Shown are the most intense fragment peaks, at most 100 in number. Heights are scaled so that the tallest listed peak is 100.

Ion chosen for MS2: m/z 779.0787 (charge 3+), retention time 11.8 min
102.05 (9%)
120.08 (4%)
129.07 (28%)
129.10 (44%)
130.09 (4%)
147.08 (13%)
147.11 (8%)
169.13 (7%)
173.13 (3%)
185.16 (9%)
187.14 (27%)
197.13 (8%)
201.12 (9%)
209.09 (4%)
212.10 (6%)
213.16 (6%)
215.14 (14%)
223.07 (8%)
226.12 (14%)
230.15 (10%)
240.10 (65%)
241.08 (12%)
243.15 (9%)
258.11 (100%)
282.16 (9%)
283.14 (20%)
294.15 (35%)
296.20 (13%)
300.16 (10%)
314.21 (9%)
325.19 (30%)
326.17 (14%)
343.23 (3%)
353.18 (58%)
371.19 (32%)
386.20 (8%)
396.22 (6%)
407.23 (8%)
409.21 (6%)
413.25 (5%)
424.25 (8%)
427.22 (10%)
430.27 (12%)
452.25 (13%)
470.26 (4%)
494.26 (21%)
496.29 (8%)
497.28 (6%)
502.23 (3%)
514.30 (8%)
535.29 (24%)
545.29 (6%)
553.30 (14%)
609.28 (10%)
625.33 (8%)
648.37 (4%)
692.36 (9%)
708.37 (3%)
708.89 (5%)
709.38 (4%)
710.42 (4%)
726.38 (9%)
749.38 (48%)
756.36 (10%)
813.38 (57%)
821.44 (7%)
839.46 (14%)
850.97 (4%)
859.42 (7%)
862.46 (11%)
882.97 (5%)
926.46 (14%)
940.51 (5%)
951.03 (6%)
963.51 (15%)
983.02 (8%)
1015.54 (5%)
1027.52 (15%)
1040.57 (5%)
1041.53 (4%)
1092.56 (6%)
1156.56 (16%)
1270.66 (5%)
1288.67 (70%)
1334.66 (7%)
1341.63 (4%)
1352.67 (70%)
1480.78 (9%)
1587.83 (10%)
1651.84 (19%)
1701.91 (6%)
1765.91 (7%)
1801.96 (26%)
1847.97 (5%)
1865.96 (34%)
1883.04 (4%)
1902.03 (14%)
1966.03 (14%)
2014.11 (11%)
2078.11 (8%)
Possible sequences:
1. EQIVTIGNKPVETIGFDSIM(ox)K 99%
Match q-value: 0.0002
Observed mass: 2334.214 Da
Assigned peaks: b2 = 258.11 | y12 = 1352.67 | y12-CH4SO = 1288.67 | b2-H2O = 240.10 | b3-H2O = 353.18 | y7 = 813.38 | y7-CH4SO = 749.38 | y1-H2O = 129.10 | y2 = 294.15 | y17 = 1865.96 | b3 = 371.19 | internal TI-CO = 187.14 | y17-CH4SO = 1801.96 | y4 = 494.26 | y15 = 1651.84 | y10 = 1156.56 | y9 = 1027.52 | y9-CH4SO = 963.51 | b5-H2O = 553.30 | internal TI = 215.14 | y8 = 926.46 | b4-H2O = 452.25 | internal IVT-H2O = 296.20 | b2-NH3 = 241.08 | y4-CH4SO = 430.27 | y8-CH4SO = 862.46 | y19-CH4SO = 2014.11 | y6 = 756.36 | y15-CH4SO = 1587.83 | internal GNK = 300.16 | y5 = 609.28 | y2-CH4SO = 230.15 | internal PVET = 427.22 | internal IV-CO = 185.16 | a1 = 102.05 | y6-CH4SO = 692.36 | internal VT = 201.12 | internal IVT = 314.21 | y13 = 1480.78 | internal NK = 243.15 | internal PV = 197.13 | y18^2 = 983.02 | y3 = 407.23 | internal TIGN = 386.20 | y19 = 2078.11 | y1 = 147.11 | y12-H2O = 1334.66 | internal PV-CO = 169.13 | y10-CH4SO = 1092.56 | y5-CH4SO = 545.29 | internal IV = 213.16 | internal IGNK = 413.25 | y16^2 = 882.97 | y17-H2O = 1847.97 | y1-NH3 = 130.09 | b4 = 470.26 | y16-CH4SO^2 = 850.97 | immonium F = 120.08 | y3-CH4SO = 343.23 | internal VT-CO = 173.13

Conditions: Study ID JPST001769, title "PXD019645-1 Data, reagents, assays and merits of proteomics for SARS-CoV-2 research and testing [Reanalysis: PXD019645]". Enzyme used for proteolysis: trypsin. The measurements were made on Orbitrap Fusion Lumos.